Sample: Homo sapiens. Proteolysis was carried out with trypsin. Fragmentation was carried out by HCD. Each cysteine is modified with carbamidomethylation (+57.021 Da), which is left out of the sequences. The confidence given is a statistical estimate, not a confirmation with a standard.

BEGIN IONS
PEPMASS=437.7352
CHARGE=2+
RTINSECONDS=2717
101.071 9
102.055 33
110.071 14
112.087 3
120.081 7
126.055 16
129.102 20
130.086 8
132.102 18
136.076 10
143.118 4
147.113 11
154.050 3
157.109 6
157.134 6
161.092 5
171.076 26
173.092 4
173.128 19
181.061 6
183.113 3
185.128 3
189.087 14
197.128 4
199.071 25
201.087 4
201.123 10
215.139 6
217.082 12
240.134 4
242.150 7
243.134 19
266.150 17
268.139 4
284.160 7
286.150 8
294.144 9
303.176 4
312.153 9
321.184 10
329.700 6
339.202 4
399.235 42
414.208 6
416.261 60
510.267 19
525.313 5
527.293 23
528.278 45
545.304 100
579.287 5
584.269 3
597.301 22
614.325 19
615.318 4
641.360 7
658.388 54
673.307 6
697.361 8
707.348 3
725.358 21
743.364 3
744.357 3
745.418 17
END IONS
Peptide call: ESLERQL
Posterior probability: 0.50
Runners-up: ESLERQI (0.50)
Observed mass: 873.456 Da
Annotated peaks under the best match: 132.102 y1, 416.261 y3, 545.304 y4, 658.388 y5, 329.700 y5++, 745.418 y6, 217.082 b2, 743.364 b6, 242.150 y2-H2O, 243.134 y2-NH3, 399.235 y3-NH3, 527.293 y4-H2O, 528.278 y4-NH3, 641.360 y5-NH3, 321.184 y5-NH3++, 199.071 b2-H2O, 312.153 b3-H2O, 597.301 b5-H2O, 725.358 b6-H2O, 102.055 a1, 189.087 a2, 173.128 internal SL-CO, 183.113 internal SL-H2O, 201.123 internal SL, 268.139 internal ER-H2O, 286.150 internal ER, 414.208 internal ERQ, 101.071 imm. Q, 112.087 imm. R-NH3